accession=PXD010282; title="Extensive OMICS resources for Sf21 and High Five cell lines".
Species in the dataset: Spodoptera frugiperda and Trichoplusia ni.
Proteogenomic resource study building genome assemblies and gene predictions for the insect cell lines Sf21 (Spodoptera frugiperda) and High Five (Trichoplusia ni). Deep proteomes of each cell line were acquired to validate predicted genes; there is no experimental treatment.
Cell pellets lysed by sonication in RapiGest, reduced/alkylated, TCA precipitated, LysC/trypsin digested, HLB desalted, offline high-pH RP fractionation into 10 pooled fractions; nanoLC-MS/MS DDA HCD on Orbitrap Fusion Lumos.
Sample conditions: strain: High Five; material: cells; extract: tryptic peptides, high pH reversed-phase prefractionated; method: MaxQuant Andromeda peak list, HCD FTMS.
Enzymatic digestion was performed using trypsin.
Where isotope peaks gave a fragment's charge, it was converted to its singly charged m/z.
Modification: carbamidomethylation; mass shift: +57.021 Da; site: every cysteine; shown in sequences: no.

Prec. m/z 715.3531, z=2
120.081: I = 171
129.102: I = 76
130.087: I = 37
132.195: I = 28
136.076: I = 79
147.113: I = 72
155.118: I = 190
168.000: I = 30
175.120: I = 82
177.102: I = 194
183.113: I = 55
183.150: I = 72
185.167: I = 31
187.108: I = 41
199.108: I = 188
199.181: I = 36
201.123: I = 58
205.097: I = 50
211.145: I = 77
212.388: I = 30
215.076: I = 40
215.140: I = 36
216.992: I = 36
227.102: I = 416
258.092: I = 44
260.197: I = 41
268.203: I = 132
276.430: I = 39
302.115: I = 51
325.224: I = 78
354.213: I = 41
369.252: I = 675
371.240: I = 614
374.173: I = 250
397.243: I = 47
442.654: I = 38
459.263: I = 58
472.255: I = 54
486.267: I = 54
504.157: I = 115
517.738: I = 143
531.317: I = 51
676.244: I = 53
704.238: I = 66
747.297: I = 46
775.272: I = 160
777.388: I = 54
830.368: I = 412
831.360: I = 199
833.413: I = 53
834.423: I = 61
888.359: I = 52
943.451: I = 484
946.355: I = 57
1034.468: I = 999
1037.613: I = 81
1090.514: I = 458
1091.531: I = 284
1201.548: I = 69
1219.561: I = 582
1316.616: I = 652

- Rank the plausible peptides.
  IPEFLDNDDPVR (confidence 99%)

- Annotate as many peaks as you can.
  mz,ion
120.081,imm(F)
175.120,y1
183.150,a2
211.145,b2
354.213,y3-NH3
371.240,y3
374.173,PEF internal
486.267,y4
830.368,y7
943.451,y8
1090.514,y9
1201.548,y10-H2O
1219.561,y10
1316.616,y11

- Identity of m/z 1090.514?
  It is y9 at m/z 1090.514: the last 9 residues (FLDNDDPVR), charge 1+.

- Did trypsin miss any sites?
  Missed sites: 0.

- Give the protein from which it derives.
  Uncharacterized protein LOC113499052 (LOC113499052, A0A7E5W3I0, Trichoplusia ni), residues 450 to 461.